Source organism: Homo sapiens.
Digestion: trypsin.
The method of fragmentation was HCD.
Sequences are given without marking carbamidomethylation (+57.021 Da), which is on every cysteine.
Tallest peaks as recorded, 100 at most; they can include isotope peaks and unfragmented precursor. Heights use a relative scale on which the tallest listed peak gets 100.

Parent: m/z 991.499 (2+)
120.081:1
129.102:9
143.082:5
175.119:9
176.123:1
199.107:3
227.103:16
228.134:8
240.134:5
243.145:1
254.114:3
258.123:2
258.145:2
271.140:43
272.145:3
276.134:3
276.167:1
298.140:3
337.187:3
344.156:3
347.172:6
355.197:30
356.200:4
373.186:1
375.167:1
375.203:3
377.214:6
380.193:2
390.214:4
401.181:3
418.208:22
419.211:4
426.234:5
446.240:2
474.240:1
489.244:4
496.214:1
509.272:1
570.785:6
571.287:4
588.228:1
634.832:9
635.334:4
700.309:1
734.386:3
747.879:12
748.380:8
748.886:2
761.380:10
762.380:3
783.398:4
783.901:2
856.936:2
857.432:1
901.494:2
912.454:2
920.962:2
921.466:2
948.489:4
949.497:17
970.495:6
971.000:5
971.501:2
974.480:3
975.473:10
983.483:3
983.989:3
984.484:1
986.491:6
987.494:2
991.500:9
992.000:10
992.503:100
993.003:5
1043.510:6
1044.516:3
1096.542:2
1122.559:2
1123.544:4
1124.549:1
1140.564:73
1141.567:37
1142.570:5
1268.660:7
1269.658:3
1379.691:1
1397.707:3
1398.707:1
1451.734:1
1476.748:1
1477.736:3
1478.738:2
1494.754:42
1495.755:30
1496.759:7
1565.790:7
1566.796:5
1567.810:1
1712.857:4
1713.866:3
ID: (ac)-VQFAPEKPGPQPSAETTR
Confidence in the match: firm
Alternative assignments: none in contention
Modifications: acetylation on the N-terminus
Molecular formula: C87H136N24O29
Share of listed intensity explained: 61%
Cleavages seen: 14 of 17
Source protein: Beta-arrestin-2 (ARRB2, P32121)
Protein's organism: Homo sapiens
Residues whose order the peaks leave open: P10-Q11, P12-A14
Identified fragments: immonium F = 120.081; y(1) = 175.119; y(1) isotope = 176.123; int PE-CO = 199.107; int PE = 227.103; int EK-H2O = 240.134; int EK = 258.145; int QF = 276.134; y(2) = 276.167; int APE = 298.140; int PEK-H2O = 337.187; int QFA = 347.172; int PEK = 355.197; int PEK isotope = 356.200; y(3) = 377.214; int PGPQ = 380.193; int APEK = 426.234; int PEKPG = 509.272; y(11)^2 = 570.785; y(11)^2 isotope = 571.287; y(12)^2 = 634.832; y(12)^2 isotope = 635.334; y(14)^2 = 747.879; y(14)^2 isotope = 748.380; y(14)^2 2nd isotope = 748.886; y(7) = 761.380; y(7) isotope = 762.380; y(15)^2 = 783.398; y(15)^2 isotope = 783.901; y(16)^2 = 856.936; y(16)^2 isotope = 857.432; y(17)-NH3^2 = 912.454; y(17)^2 = 920.962; y(17)^2 isotope = 921.466; y(9) = 986.491; y(9) isotope = 987.494; p^2 = 991.500; p^2 isotope = 992.000; y(10) = 1043.510; y(10) isotope = 1044.516; y(11)-H2O = 1122.559; y(11)-NH3 = 1123.544; y(11)-NH3 isotope = 1124.549; y(11) = 1140.564; y(11) isotope = 1141.567; y(11) 2nd isotope = 1142.570; y(12) = 1268.660; y(12) isotope = 1269.658; y(13)-H2O = 1379.691; y(13) = 1397.707; y(13) isotope = 1398.707; b(14) = 1476.748; y(14)-NH3 = 1477.736; y(14)-NH3 isotope = 1478.738; y(14) = 1494.754; y(14) isotope = 1495.755; y(14) 2nd isotope = 1496.759; y(15) = 1565.790; y(15) isotope = 1566.796; y(15) 2nd isotope = 1567.810; y(16) = 1712.857; y(16) isotope = 1713.866